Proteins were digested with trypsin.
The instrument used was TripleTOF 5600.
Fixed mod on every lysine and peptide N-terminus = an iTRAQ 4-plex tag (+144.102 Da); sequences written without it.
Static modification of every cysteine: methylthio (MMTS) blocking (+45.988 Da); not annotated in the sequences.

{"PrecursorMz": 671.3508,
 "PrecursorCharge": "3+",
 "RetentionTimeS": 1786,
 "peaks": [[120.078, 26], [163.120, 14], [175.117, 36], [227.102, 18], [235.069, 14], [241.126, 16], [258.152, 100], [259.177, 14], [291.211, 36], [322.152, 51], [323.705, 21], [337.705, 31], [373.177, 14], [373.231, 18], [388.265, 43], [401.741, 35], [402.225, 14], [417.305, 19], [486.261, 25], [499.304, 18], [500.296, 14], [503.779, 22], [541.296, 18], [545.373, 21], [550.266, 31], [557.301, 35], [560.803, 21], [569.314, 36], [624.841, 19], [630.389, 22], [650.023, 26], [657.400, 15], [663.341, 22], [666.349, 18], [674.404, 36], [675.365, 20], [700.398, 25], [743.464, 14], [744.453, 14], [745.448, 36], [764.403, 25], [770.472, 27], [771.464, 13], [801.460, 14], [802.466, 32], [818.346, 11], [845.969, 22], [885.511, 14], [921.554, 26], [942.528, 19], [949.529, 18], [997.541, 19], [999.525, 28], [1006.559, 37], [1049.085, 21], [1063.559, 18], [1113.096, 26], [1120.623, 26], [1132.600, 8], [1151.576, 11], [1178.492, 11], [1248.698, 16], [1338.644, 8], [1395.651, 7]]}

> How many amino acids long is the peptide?
Residue count: 16.

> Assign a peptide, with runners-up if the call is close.
1. KQEAGFGGGQTIIDM(+15.99)R 99%

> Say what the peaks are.
175.117: y1; 322.152: y2; 550.266: y4; 663.341: y5; 764.403: y6; 1338.644: y13; 417.305: b1; 545.373: b2; 674.404: b3; 337.705: b3 2+; 745.448: b4; 373.231: b4 2+; 802.466: b5; 401.741: b5 2+; 949.529: b6; 1006.559: b7; 503.779: b7 2+; 1063.559: b8; 560.803: b9 2+; 624.841: b10 2+; 675.365: b11 2+; 845.969: b14 2+; 700.398: y6-CH4SO; 999.525: y10-CH4SO; 666.349: b11-H2O 2+; 650.023: prec-CH4SO 3+; 120.078: imm F